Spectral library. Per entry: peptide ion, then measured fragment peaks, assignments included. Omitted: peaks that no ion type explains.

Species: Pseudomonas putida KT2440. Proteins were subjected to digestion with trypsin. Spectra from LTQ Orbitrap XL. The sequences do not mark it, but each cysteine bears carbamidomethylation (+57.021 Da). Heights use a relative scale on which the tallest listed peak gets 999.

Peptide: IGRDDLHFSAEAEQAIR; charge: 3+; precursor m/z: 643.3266
175.119 253 <y(1)>
404.210 999 <b(7)^2+>
477.747 293 <b(8)^2+>
521.258 169 <b(9)^2+>
557.268 654 <b(5)>
637.316 74 <p-H2O^3+>
670.354 356 <b(6)>
687.376 195 <y(6)>
807.415 308 <b(7)>
816.427 177 <y(7)>
887.456 335 <y(8)>
974.486 866 <y(9)>
1121.558 369 <y(10)>
ID confidence: 99%